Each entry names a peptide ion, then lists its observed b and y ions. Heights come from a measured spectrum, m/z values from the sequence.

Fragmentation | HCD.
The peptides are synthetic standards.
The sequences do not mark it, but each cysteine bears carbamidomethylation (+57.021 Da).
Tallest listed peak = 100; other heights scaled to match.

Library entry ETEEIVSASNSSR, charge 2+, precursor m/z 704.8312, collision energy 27
175.119[2%] = y1
231.098[5%] = b2
262.151[2%] = y2
349.183[3%] = y3
360.140[10%] = b3
404.201[1%] = y8²⁺
463.226[6%] = y4
489.183[25%] = b4
550.258[22%] = y5
602.267[14%] = b5
621.295[23%] = y6
640.310[1%] = y12²⁺
701.335[6%] = b6
708.327[100%] = y7
788.367[1%] = b7
807.396[100%] = y8
920.480[28%] = y9
1049.522[16%] = y10
1178.565[9%] = y11

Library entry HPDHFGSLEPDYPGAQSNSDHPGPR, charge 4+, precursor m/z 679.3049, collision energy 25
175.119[1%] = y1
213.627[1%] = y4²⁺
235.119[2%] = b2
272.172[1%] = y2
282.156[1%] = y5²⁺
317.640[2%] = b5²⁺
346.151[5%] = b6²⁺
350.146[1%] = b3
389.667[13%] = b7²⁺
426.246[10%] = y4
440.207[1%] = y8²⁺
440.541[24%] = y13³⁺
446.209[14%] = b8²⁺
483.723[2%] = y9²⁺
494.896[7%] = y14³⁺
510.730[100%] = b9²⁺
547.752[3%] = y10²⁺
559.257[4%] = b10²⁺
563.305[7%] = y5
565.589[74%] = y16³⁺
583.271[3%] = y11²⁺
608.603[1%] = y17³⁺
611.782[9%] = y12²⁺
616.770[17%] = b11²⁺
634.273[2%] = b5
660.308[89%] = y13²⁺
675.308[18%] = y19³⁺
678.332[1%] = y6
691.295[1%] = b6
698.302[13%] = b12²⁺
741.840[20%] = y14²⁺
743.338[2%] = y21³⁺
765.364[1%] = y7
775.339[2%] = b14²⁺
778.327[4%] = b7
799.353[8%] = y15²⁺
810.857[1%] = b15²⁺
847.880[96%] = y16²⁺
859.718[7%] = y24³⁺
879.407[2%] = y8
891.411[4%] = b8
912.401[6%] = y17²⁺
966.439[3%] = y9
968.943[1%] = y18²⁺
1020.453[22%] = b9
1040.970[1%] = y20²⁺
1094.497[1%] = y10
1232.533[2%] = b11
1319.609[2%] = y13
1395.596[3%] = b12

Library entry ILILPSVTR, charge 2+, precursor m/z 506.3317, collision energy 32
175.119[4%] = y1
227.175[100%] = b2
231.637[1%] = y4²⁺
276.167[1%] = y2
280.164[23%] = y5²⁺
336.706[4%] = y6²⁺
340.259[30%] = b3
375.235[1%] = y3
393.248[1%] = y7²⁺
449.790[1%] = y8²⁺
453.344[1%] = b4
462.267[3%] = y4
559.320[82%] = y5
672.404[29%] = y6
785.488[46%] = y7
898.572[5%] = y8

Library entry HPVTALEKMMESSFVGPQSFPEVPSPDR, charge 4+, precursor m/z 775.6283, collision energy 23
175.119[5%] = y1
235.119[4%] = b2
286.145[3%] = y5²⁺
335.680[2%] = y6²⁺
387.199[3%] = y3
448.727[35%] = y8²⁺
474.231[2%] = y4
522.261[3%] = y9²⁺
569.791[2%] = b10²⁺
571.283[35%] = y5
582.285[2%] = b16³⁺
619.356[3%] = b6
634.312[3%] = b11²⁺
657.322[4%] = b18³⁺
670.352[6%] = y6
678.333[8%] = y12²⁺
686.333[10%] = b19³⁺
706.844[3%] = y13²⁺
735.355[2%] = b20³⁺
748.399[10%] = b7
794.879[7%] = b14²⁺
799.394[8%] = y7
844.413[27%] = b15²⁺
865.414[2%] = y23³⁺
872.923[17%] = b16²⁺
873.428[20%] = y16²⁺
896.447[100%] = y8
916.944[3%] = y17²⁺
985.479[3%] = b18²⁺
1028.995[9%] = b19²⁺
1043.516[7%] = y9
1102.529[5%] = b20²⁺
1130.548[5%] = y10
1138.575[2%] = b10

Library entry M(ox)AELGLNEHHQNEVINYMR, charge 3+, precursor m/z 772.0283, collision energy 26
175.119[4%] = y1
219.080[40%] = b2
348.122[44%] = b3
461.206[8%] = b4
518.228[4%] = b5
574.761[4%] = b10²⁺
583.266[6%] = y4
583.785[2%] = y9²⁺
631.312[2%] = b6
638.791[3%] = b11²⁺
652.314[10%] = y10²⁺
696.350[8%] = y5
720.844[10%] = y11²⁺
745.355[16%] = b7
760.333[10%] = b13²⁺
785.365[6%] = y12²⁺
795.418[6%] = y6
809.868[4%] = b14²⁺
842.386[20%] = y13²⁺
898.928[13%] = y14²⁺
924.461[3%] = y7
927.439[100%] = y15²⁺
983.981[72%] = y16²⁺
1038.504[8%] = y8
1048.503[43%] = y17²⁺
1084.021[19%] = y18²⁺
1166.562[6%] = y9
1303.621[5%] = y10

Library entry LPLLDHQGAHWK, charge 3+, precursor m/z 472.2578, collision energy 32
147.113[26%] = y1
211.144[63%] = b2
324.228[13%] = b3
333.192[51%] = y2
363.688[4%] = y6²⁺
432.217[48%] = y7²⁺
470.251[17%] = y3
489.731[27%] = y8²⁺
541.288[6%] = y4
546.273[77%] = y9²⁺
552.339[2%] = b5
598.310[51%] = y5
602.815[100%] = y10²⁺
651.341[89%] = y11²⁺
689.398[2%] = b6
726.368[24%] = y6
863.427[23%] = y7
978.454[25%] = y8
1091.538[16%] = y9
1204.622[2%] = y10

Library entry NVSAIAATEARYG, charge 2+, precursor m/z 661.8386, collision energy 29
214.119[63%] = b2
239.103[4%] = y2
301.151[11%] = b3
372.188[24%] = b4
395.204[6%] = y3
466.241[18%] = y4
485.272[11%] = b5
595.283[12%] = y5
627.346[3%] = b7
696.331[31%] = y6
767.368[51%] = y7
838.405[100%] = y8
951.489[44%] = y9
1022.527[28%] = y10
1084.575[5%] = b11
1109.559[94%] = y11

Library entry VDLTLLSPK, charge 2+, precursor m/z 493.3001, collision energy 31
147.113[8%] = y1
215.103[64%] = b2
244.166[67%] = y2
328.187[8%] = b3
331.198[63%] = y3
429.234[7%] = b4
444.282[26%] = y4
542.318[1%] = b5
557.366[55%] = y5
658.413[100%] = y6
771.497[97%] = y7
886.524[90%] = y8

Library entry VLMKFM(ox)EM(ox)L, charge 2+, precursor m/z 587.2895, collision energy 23
132.102[4%] = y1
213.160[50%] = b2
279.137[8%] = y2
344.200[3%] = b3
408.180[5%] = y3
448.224[6%] = b7²⁺
481.213[6%] = y7²⁺
521.742[42%] = b8²⁺
537.755[17%] = y8²⁺
619.364[2%] = b5
702.284[8%] = y5
766.399[9%] = b6
895.442[18%] = b7
961.419[100%] = y7
1042.477[11%] = b8
1074.503[13%] = y8

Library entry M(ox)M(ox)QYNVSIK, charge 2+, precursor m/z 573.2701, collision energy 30
147.113[62%] = y1
260.197[27%] = y2
295.078[48%] = b2
347.229[71%] = y3
423.137[15%] = b3
426.235[2%] = y7²⁺
446.297[19%] = y4
499.752[17%] = y8²⁺
560.340[42%] = y5
586.200[10%] = b4
700.243[14%] = b5
723.404[100%] = y6
799.311[14%] = b6
851.462[88%] = y7
886.343[5%] = b7
998.498[13%] = y8

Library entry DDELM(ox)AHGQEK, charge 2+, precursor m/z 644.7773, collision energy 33
147.113[39%] = y1
231.061[72%] = b2
360.104[97%] = b3
461.235[100%] = y4
465.229[30%] = y8²⁺
473.188[27%] = b4
529.750[44%] = y9²⁺
598.294[74%] = y5
669.331[65%] = y6
816.367[61%] = y7
929.451[34%] = y8

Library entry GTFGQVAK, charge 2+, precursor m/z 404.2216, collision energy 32
147.113[23%] = y1
159.076[28%] = b2
218.150[35%] = y2
317.218[25%] = y3
325.187[14%] = y6²⁺
445.277[10%] = y4
502.298[100%] = y5
649.367[74%] = y6